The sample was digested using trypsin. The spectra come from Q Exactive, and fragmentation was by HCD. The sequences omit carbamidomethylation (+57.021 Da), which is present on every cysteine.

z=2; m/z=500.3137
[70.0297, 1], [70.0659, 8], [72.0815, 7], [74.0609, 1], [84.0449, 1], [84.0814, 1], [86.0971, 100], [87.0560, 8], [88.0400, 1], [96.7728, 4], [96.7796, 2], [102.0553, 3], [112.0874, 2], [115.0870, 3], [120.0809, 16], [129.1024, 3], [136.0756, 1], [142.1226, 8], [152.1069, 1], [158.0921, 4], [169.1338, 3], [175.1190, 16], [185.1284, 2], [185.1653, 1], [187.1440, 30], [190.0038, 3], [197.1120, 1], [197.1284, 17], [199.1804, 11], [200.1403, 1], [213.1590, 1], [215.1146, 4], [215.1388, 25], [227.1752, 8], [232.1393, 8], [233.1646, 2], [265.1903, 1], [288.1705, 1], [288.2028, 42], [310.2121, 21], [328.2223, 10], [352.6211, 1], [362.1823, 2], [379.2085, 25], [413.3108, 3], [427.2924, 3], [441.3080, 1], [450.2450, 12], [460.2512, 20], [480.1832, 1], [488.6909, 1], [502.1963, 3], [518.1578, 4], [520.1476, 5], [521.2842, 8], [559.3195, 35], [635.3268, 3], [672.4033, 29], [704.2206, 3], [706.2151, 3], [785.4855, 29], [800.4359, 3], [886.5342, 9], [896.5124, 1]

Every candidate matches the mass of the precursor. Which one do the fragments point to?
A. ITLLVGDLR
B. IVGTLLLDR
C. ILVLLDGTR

(A)
b and y ions matched to peaks: 10 for A, 3 for B and 3 for C.

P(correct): 99%
What each peak is:
  72.0815 imm V
  74.0609 imm T
  86.0971 imm L/I
  88.0400 imm D
  112.0874 imm R-17
  158.0921 y(1)-17
  175.1190 y(1)
  185.1653 LV-28 internal
  187.1440 a(2)
  197.1284 b(2)-18
  199.1804 LL-28 internal
  213.1590 LV internal
  215.1388 b(2)
  227.1752 LL internal
  288.2028 y(2)
  310.2121 b(3)-18
  328.2223 b(3)
  413.3108 a(4)
  427.2924 TLLV internal
  441.3080 b(4)
  460.2512 y(4)
  559.3195 y(5)
  672.4033 y(6)
  785.4855 y(7)
  886.5342 y(8)